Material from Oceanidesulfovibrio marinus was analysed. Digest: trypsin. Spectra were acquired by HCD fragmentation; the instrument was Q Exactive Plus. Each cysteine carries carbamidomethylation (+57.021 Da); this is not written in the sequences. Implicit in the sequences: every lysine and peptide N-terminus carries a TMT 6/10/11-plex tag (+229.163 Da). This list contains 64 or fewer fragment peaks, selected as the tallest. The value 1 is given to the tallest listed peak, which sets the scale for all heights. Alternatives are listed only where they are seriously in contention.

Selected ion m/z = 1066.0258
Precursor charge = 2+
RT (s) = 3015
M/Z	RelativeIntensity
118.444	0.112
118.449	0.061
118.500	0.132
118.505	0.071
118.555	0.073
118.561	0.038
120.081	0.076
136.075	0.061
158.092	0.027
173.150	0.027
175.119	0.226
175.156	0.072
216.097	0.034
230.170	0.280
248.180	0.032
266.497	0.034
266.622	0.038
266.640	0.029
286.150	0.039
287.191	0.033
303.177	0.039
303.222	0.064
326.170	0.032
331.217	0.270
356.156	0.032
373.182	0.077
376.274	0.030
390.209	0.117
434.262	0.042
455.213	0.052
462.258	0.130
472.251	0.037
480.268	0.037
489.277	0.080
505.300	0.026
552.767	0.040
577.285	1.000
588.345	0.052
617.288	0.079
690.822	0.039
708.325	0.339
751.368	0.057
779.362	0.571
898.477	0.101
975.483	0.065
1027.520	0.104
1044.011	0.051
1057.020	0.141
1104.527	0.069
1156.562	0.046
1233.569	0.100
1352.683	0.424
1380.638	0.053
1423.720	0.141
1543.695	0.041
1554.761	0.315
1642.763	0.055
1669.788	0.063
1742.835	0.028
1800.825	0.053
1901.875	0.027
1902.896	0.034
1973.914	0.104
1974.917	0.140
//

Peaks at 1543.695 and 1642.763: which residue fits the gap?
Measured gap 99.068 versus residue mass 99.068: a match to valine (V).

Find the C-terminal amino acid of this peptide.
It is arginine (R).

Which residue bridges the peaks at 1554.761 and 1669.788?
Spacing 115.027 -> aspartate (D), residue mass 115.027.

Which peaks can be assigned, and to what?
175.119 = y1+, 303.177 = y2+, 390.209 = y3+, 489.277 = y4+, 588.345 = y5+, 898.477 = y7+, 1027.520 = y8+, 1156.562 = y9+, 1352.683 = y11+, 1423.720 = y12+, 1554.761 = y13+, 1669.788 = y14+, 1800.825 = y15+, 331.217 = b1+, 462.258 = b2+, 577.285 = b3+, 708.325 = b4+, 779.362 = b5+, 975.483 = b7+, 1104.527 = b8+, 1233.569 = b9+, 1380.638 = b10+, 1543.695 = b11+, 1642.763 = b12+, 158.092 = y1-NH3+, 286.150 = y2-NH3+, 373.182 = y3-NH3+, 472.251 = y4-NH3+, 303.222 = a1+, 434.262 = a2+, 751.368 = a5+, 1057.020 = precursor-H2O++, 216.097 = int(SQ), 326.170 = int(PVE), 455.213 = int(PVEE), 120.081 = Imm-F, 136.075 = Imm-Y, 230.170 = cleaved tag

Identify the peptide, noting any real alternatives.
{"TMDMAPVEEFYVVSQR": "very high, 99%"}

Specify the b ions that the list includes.
b1, b2, b3, b4, b5, b7, b8, b9, b10, b11 and b12.

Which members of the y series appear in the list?
y1, y2, y3, y4, y5, y7, y8, y9, y11, y12, y13, y14 and y15.